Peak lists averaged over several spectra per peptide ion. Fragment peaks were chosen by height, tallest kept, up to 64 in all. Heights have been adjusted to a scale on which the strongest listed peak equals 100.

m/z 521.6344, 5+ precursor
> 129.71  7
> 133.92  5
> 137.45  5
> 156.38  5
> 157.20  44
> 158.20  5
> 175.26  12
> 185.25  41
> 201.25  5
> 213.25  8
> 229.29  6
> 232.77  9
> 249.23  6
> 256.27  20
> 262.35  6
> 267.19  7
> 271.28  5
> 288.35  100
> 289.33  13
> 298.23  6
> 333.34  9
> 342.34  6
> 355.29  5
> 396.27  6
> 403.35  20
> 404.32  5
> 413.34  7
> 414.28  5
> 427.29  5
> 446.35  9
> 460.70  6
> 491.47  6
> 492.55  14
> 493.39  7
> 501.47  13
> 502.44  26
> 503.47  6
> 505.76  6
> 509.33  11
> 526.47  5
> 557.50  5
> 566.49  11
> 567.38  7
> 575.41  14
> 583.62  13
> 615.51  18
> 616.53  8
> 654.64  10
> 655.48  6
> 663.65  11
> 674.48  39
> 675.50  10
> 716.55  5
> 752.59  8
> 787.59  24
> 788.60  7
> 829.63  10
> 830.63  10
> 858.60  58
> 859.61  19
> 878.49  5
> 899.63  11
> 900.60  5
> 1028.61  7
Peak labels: 157.20 (y1-18), 175.26 (y1), 271.28 (y2-17), 288.35 (y2), 355.29 (b3-17), 403.35 (y3), 404.32 (y3 iso1), 501.47 (b8(2+)), 502.44 (y4), 503.47 (y4 iso1), 509.33 (b4), 583.62 (y9(2+)), 615.51 (y5), 616.53 (y5 iso1), 654.64 (y10-18(2+)), 663.65 (y10(2+)), 752.59 (y6), 899.63 (y7), 900.60 (y7 iso1), 1028.61 (y8)
Suggested sequence: KNEHM[Oxidation]TEDMFC[Carbamidomethyl]HEFHLVDLR
Reliability: 80%
Other possibilities: KNEHMTEDM[Oxidation]FC[Carbamidomethyl]HEFHLVDLR, 20%

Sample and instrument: Biological source: Zea mays. Fragmentation was carried out by HCD. Low-resolution MS/MS; allow 0.5 m/z on fragment masses.